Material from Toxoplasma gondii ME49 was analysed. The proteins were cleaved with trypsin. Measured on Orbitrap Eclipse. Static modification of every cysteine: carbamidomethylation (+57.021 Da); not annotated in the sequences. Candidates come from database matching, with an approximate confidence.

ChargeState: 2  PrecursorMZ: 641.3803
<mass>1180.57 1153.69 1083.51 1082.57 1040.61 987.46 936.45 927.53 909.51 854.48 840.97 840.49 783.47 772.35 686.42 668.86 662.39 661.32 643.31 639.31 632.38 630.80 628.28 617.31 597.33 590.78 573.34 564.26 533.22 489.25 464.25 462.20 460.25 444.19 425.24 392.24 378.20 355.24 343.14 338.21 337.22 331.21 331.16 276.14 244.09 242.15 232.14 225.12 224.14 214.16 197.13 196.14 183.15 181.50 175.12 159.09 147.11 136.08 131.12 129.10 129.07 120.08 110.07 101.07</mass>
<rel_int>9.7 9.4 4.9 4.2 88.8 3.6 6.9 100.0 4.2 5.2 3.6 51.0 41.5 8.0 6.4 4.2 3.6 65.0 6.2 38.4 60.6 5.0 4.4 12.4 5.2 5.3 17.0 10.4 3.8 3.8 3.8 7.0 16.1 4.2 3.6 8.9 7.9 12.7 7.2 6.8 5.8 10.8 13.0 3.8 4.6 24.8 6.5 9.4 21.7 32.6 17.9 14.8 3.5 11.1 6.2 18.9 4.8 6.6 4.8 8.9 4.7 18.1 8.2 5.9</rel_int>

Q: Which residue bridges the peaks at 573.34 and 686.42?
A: Taking the difference yields 113.08, in agreement with leucine or isoleucine (L/I), residue mass 113.08.

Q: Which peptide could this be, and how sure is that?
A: QLLSGPLLEVGR - confident

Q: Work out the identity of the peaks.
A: a1+ at 101.07, y1+ at 175.12, a2+ at 214.16, b2-H2O+ at 224.14, b2-NH3+ at 225.12, y2+ at 232.14, b2+ at 242.15, y3+ at 331.21, b3-H2O+ at 337.22, b3-NH3+ at 338.21, b3+ at 355.24, y7++ at 392.24, b4-NH3+ at 425.24, y4+ at 460.25, y5+ at 573.34, prec-H2O++ at 632.38, y6+ at 686.42, y7+ at 783.47, y8+ at 840.49, y9-H2O+ at 909.51, y9+ at 927.53, y10+ at 1040.61, y11+ at 1153.69
Further peaks fit a co-eluting peptide: SSWTPSPPFFQPGEGSSK (3+, m/z 641.64): y1+ at 147.11, y4+ at 378.20, b4+ at 462.20, y6+ at 564.26, y7+ at 661.32, y9+ at 936.45, b9+ at 987.46, y10+ at 1083.51, y11+ at 1180.57